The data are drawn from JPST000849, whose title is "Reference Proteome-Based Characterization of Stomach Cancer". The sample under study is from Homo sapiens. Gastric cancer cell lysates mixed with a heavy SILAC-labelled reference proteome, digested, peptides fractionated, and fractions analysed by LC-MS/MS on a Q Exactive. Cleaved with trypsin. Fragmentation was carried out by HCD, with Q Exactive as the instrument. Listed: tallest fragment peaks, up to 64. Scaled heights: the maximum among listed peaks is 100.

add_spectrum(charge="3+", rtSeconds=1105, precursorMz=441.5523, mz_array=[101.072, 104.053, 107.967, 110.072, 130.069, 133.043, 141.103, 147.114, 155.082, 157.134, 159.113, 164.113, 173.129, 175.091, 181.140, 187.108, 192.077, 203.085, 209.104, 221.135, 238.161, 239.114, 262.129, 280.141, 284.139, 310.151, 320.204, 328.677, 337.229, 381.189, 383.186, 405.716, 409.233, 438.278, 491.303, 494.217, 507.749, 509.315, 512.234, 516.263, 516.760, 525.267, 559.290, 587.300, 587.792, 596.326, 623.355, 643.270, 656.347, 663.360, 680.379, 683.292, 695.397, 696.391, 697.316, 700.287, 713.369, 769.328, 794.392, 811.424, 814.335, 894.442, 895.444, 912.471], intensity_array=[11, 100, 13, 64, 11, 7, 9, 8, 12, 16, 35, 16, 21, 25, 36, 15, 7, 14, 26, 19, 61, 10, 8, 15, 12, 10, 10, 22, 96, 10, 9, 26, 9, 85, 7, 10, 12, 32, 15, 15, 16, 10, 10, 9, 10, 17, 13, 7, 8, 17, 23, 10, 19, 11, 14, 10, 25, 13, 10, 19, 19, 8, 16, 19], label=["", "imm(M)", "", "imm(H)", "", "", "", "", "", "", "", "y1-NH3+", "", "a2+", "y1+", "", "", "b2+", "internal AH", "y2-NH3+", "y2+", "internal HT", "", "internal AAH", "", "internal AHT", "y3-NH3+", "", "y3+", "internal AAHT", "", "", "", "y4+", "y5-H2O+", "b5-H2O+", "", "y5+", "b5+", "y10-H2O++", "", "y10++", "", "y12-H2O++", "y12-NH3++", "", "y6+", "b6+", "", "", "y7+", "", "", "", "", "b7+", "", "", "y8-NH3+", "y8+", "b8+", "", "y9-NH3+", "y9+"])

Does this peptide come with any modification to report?
Yes, it carries a heavy SILAC label on R13.

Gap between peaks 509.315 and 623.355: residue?
The separation is 114.040, consistent with asparagine (N) at residue mass 114.043.

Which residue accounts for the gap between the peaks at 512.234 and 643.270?
The residue mass of methionine (M) is 131.040, which matches the gap of 131.036.

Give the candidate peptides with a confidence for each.
1) MAAHTMGNATVGR[+6.0201]	confident

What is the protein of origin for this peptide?
Lamina-associated polypeptide 2, isoform alpha (TMPO, P42166), residues 638 to 650.

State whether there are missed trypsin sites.
The peptide contains none.

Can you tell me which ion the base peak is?
The signal at m/z 104.053 corresponds to imm(M), namely the immonium ion of methionine.